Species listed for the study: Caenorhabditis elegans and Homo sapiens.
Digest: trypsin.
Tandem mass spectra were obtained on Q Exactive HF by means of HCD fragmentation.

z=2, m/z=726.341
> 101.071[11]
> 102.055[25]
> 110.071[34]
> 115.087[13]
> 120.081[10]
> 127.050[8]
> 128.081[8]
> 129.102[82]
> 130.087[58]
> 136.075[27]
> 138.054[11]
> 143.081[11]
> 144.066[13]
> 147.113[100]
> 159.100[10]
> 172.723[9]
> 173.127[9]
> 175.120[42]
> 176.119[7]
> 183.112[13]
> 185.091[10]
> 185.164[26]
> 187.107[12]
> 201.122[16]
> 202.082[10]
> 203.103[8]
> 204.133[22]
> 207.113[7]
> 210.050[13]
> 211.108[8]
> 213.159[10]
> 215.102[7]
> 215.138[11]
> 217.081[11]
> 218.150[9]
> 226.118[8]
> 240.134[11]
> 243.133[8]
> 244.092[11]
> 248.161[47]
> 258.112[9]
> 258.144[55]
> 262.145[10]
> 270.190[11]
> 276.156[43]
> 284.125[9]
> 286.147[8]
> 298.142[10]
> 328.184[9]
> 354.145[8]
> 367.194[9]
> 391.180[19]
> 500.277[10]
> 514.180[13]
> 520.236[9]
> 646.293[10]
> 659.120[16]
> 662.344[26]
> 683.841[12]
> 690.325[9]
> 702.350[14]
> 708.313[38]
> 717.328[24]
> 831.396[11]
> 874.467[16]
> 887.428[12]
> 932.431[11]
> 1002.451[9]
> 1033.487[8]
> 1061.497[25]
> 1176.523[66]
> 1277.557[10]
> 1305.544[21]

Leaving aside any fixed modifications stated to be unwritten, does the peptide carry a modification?
Yes, record deamidation on N10.

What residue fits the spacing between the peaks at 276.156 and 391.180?
With a residue mass of 115.027, asparagine (N) with deamidation matches the gap of 115.024.

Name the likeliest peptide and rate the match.
IRTEMAETEN(+0.98)EK
Probability correct: 99%
Next best: none found

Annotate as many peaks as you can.
102.055 → imm E
129.102 → y1-H2O+
130.087 → y1-NH3+
147.113 → y1+
258.144 → y2-H2O+
270.190 → b2+
276.156 → y2+
391.180 → y3+
500.277 → b4+
702.350 → b6+
717.328 → precursor-H2O++
831.396 → b7+
932.431 → b8+
1033.487 → a9+
1061.497 → b9+
1176.523 → b10+
1277.557 → a11+
1305.544 → b11+